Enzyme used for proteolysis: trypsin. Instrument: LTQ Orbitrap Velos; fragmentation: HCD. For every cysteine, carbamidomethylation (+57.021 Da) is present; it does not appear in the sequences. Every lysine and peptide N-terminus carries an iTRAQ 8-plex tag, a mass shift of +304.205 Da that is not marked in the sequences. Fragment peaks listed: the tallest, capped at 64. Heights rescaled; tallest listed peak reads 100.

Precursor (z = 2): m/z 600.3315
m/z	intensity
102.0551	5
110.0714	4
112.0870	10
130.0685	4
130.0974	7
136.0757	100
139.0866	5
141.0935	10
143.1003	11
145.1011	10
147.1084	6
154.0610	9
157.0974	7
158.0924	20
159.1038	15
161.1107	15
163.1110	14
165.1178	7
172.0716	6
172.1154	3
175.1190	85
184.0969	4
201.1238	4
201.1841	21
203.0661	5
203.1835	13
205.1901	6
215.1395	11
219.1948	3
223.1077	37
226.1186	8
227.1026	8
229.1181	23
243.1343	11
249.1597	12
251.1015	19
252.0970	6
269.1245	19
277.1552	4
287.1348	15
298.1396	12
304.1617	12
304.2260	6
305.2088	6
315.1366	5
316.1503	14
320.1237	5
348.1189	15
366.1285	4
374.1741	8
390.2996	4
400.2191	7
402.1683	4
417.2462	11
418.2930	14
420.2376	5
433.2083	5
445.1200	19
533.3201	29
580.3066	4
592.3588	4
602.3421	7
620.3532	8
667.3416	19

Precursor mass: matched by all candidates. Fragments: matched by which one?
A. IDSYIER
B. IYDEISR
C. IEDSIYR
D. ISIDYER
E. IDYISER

IDSYIER, choice A. Matched ions (b and y): 8 for A, 2 for B, 2 for C, 3 for D and 5 for E.

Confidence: 99%
Peak annotations:
102.0551	imm(E)
112.0870	imm(R-17)
136.0757	imm(Y)
158.0924	y1-17
175.1190	y1
203.0661	int DS
215.1395	int IE-28
223.1077	int SY-28
243.1343	int IE
249.1597	int YI-28
251.1015	int SY
277.1552	int YI
287.1348	y2-17
304.1617	y2
305.2088	tag ion
348.1189	int DSY-18
366.1285	int DSY
390.2996	a1
400.2191	y3-17
417.2462	y3
418.2930	b1
533.3201	b2
580.3066	y4
592.3588	a3
602.3421	b3-18
620.3532	b3
667.3416	y5